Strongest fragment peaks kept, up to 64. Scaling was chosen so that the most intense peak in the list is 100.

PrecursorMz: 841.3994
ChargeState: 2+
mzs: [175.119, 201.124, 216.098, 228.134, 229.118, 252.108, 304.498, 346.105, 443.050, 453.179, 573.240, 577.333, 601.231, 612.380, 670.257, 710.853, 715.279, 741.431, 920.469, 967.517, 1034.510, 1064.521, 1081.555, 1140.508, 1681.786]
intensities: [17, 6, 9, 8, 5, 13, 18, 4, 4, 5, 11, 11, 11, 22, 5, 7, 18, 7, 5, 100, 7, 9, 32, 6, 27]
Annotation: 175.119 y_1; 612.380 y_5; 741.431 y_6; 967.517 y_8; 1081.555 y_9; 601.231 b_5; 715.279 b_6; 1064.521 y_9-NH3; 573.240 a_5; 1681.786 precursor; 228.134 int NI; 252.108 int NH; 453.179 int SNHN
Candidate sequences:
#1 FDSNHNPEEPNIIR | 90%
Modifications: none | Calculated mass: 1680.7856 Da | Precursor mass error: -0.8 ppm | Share of listed intensity explained: 76% | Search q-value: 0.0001 | Measured neutral mass: 1680.784 Da

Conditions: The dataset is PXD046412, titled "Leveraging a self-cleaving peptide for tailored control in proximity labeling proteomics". Species of origin: Homo sapiens. Sample conditions: material: cells; extract: streptavidin pull-down of biotinylated proteins. The sample was digested using trypsin. Instrument of acquisition: Q Exactive HF. The software merged each recognised isotope cluster into one peak at charge 1.